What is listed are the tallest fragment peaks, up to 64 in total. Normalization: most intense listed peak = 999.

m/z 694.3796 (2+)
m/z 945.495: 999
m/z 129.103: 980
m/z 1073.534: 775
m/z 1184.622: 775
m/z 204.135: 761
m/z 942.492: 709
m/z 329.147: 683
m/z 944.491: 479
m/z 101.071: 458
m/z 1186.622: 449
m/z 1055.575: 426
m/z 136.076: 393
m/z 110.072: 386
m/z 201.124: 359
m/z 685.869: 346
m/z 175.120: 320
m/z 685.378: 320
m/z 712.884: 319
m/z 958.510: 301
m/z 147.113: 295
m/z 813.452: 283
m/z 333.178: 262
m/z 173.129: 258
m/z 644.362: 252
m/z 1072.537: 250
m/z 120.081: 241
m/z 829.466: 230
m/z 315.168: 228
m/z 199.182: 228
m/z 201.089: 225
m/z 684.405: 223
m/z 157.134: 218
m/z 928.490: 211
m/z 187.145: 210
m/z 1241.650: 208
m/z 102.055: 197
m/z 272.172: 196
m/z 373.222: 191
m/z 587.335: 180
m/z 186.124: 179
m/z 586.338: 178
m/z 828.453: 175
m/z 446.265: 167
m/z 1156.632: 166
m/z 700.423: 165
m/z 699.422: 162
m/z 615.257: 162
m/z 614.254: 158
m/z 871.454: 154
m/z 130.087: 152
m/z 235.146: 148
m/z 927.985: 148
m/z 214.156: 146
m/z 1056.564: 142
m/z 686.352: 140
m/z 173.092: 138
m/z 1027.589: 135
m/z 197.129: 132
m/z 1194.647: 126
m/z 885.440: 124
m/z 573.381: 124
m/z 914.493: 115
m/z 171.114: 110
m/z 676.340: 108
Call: RLATLEEELEGK
ID confidence: 99%
Modifications: none
Elemental formula: C59H102N16O22
Calculated mass: 1386.7355 Da
Precursor error: +6.6 ppm
Bonds covered: 6 of 11
Species: Nitratidesulfovibrio vulgaris
Residues the ladder does not order: R1-E6
Peak identities:
m/z 945.495: 999 (?)
m/z 129.103: 980 (y1-H2O)
m/z 1073.534: 775 (?)
m/z 1184.622: 775 (b10)
m/z 204.135: 761 (y2)
m/z 942.492: 709 (b8)
m/z 329.147: 683 (?)
m/z 944.491: 479 (?)
m/z 101.071: 458 (?)
m/z 1186.622: 449 (?)
m/z 1055.575: 426 (b9)
m/z 136.076: 393 (?)
m/z 110.072: 386 (?)
m/z 201.124: 359 (?)
m/z 685.869: 346 (prec-NH3++)
m/z 175.120: 320 (?)
m/z 685.378: 320 (prec-H2O++)
m/z 712.884: 319 (?)
m/z 958.510: 301 (?)
m/z 147.113: 295 (y1)
m/z 813.452: 283 (b7)
m/z 333.178: 262 (y3)
m/z 173.129: 258 (?)
m/z 644.362: 252 (?)
m/z 1072.537: 250 (?)
m/z 120.081: 241 (?)
m/z 829.466: 230 (?)
m/z 315.168: 228 (y3-H2O)
m/z 199.182: 228 (?)
m/z 201.089: 225 (?)
m/z 684.405: 223 (b6)
m/z 157.134: 218 (?)
m/z 928.490: 211 (?)
m/z 187.145: 210 (?)
m/z 1241.650: 208 (b11)
m/z 102.055: 197 (imm(E))
m/z 272.172: 196 (?)
m/z 373.222: 191 (?)
m/z 587.335: 180 (?)
m/z 186.124: 179 (y2-H2O)
m/z 586.338: 178 (?)
m/z 828.453: 175 (?)
m/z 446.265: 167 (y4)
m/z 1156.632: 166 (a10)
m/z 700.423: 165 (?)
m/z 699.422: 162 (?)
m/z 615.257: 162 (?)
m/z 614.254: 158 (?)
m/z 871.454: 154 (?)
m/z 130.087: 152 (y1-NH3)
m/z 235.146: 148 (?)
m/z 927.985: 148 (?)
m/z 214.156: 146 (?)
m/z 1056.564: 142 (?)
m/z 686.352: 140 (?)
m/z 173.092: 138 (?)
m/z 1027.589: 135 (a9)
m/z 197.129: 132 (?)
m/z 1194.647: 126 (?)
m/z 885.440: 124 (?)
m/z 573.381: 124 (?)
m/z 914.493: 115 (a8)
m/z 171.114: 110 (?)
m/z 676.340: 108 (?)

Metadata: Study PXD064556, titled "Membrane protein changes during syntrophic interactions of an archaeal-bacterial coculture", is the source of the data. The study covers Nitratidesulfovibrio vulgaris str. Hildenborough and Methanococcus maripaludis S2. Peptides were generated by digestion with trypsin. Precursors were fragmented using HCD; instrument: Orbitrap Exploris 480.